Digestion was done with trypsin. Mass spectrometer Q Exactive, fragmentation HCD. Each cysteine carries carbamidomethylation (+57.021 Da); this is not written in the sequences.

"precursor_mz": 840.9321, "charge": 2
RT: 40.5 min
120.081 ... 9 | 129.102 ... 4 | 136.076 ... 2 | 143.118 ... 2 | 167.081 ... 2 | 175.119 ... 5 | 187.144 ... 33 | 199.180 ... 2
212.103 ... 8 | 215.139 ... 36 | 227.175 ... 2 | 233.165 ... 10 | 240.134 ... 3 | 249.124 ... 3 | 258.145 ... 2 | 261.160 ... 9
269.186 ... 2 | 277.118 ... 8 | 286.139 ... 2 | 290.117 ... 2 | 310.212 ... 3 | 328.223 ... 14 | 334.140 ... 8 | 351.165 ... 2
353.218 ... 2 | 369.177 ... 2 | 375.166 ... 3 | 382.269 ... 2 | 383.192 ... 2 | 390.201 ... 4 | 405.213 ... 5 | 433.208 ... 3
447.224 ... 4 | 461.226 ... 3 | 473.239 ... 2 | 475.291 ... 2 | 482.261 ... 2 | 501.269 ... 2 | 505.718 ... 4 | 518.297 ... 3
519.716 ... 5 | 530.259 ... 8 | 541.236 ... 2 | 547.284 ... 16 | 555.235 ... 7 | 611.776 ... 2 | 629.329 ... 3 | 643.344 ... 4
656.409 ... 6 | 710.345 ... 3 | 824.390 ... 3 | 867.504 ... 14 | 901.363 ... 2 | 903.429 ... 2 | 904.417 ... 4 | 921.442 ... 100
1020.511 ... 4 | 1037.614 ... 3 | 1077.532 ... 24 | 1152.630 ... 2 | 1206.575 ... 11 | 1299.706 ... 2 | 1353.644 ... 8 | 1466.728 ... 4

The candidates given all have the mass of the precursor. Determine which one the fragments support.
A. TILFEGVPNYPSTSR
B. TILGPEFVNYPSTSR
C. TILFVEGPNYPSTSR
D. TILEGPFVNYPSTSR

A, TILFEGVPNYPSTSR. Ion types: b and y; matched: 14 for A, 8 for B, 12 for C and 8 for D.

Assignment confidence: 0.99
Fragment matches: 175.12 y_1; 547.28 y_5; 710.35 y_6; 824.39 y_7; 921.44 y_8; 461.23 y_8^2; 1020.51 y_9; 1077.53 y_10; 1206.58 y_11; 1353.64 y_12; 1466.73 y_13; 215.14 b_2; 328.22 b_3; 475.29 b_4; 433.21 y_4-NH3; 530.26 y_5-NH3; 903.43 y_8-H2O; 904.42 y_8-NH3; 310.21 b_3-H2O; 643.34 b_6-H2O; 187.14 a_2; 199.18 int IL-CO; 212.10 int PN; 227.18 int IL; 233.17 int LF-CO; 249.12 int FE-CO; 261.16 int LF; 277.12 int FE; 286.14 int EGV; 334.14 int FEG; 375.17 int PNY; 383.19 int EGVP; 390.20 int LFE; 447.22 int LFEG; 120.08 imm(F); 136.08 imm(Y)